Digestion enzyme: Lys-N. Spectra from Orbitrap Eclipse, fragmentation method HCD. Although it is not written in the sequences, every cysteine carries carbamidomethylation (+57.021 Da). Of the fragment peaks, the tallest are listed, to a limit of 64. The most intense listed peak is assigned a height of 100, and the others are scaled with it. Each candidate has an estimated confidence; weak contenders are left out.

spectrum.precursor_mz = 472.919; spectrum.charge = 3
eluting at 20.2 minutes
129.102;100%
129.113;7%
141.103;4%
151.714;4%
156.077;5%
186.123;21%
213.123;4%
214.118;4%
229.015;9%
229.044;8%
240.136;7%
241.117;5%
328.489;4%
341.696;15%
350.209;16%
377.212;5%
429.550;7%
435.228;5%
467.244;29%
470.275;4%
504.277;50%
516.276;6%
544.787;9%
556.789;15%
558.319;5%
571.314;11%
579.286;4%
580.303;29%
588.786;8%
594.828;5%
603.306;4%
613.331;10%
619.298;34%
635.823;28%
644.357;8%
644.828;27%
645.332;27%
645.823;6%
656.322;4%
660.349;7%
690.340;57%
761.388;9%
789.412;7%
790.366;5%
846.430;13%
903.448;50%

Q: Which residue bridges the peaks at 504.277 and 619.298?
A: The gap amounts to 115.021; the matching residue is aspartate (D) at residue mass 115.027.

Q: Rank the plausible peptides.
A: KEAGKGGVADSREL - 99%

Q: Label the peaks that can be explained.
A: 690.340 y6+ | 504.277 y4+ | 903.448 y9+ | 619.298 y5+ | 580.303 y12++ | 467.244 prec-NH3+++ | 635.823 y13-H2O++ | 645.332 y13++ isotope | 644.828 y13++ | 186.123 internal-GK | 846.430 y8+ | 571.314 b6+ | 544.787 y11++ | 129.113 immonium R | 240.136 b2-H2O+ | 789.412 y7+ | 516.276 y10++ | 241.117 b2-NH3+ | 214.118 internal-GGV